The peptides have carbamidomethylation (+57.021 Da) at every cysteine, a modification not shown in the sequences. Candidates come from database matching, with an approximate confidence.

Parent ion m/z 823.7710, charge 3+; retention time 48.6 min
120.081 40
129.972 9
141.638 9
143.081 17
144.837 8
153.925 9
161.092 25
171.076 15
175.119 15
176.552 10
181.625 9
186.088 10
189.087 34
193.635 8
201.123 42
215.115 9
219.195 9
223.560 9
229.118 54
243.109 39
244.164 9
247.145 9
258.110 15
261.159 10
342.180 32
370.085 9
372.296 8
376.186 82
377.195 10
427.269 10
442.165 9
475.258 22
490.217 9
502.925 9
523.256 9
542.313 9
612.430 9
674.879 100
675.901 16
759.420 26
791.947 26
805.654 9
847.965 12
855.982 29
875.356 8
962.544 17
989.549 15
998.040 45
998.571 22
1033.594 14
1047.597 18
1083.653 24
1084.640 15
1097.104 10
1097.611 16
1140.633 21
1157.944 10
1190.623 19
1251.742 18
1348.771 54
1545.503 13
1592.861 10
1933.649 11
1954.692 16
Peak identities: 175.119 = y1 +R, 542.313 = y9 2+, 1348.771 = y12 +PPA, 674.879 = y12 2+, 791.947 = y14 2+ +SF, 998.040 = y18 2+, 229.118 = b2 +DL, 376.186 = b3 +F, 475.258 = b4 +V, 201.123 = a2, 342.180 = int NVQ, 120.081 = imm. F
Match: DLFVANVQSFPPAPEDKKPLTR, probability 90%
Modified residues: none
Precursor mass error: -6.1 ppm
Backbone bonds with an ion: 7 of 21
Protein match: Beta-arrestin-1 (ARRB1, P49407)
Location: 78-99
Protein's organism: Homo sapiens
Measured neutral mass: 2468.291 Da

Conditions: This sample is of Homo sapiens origin. The sample was digested using trypsin. MS2 fragmentation method: HCD.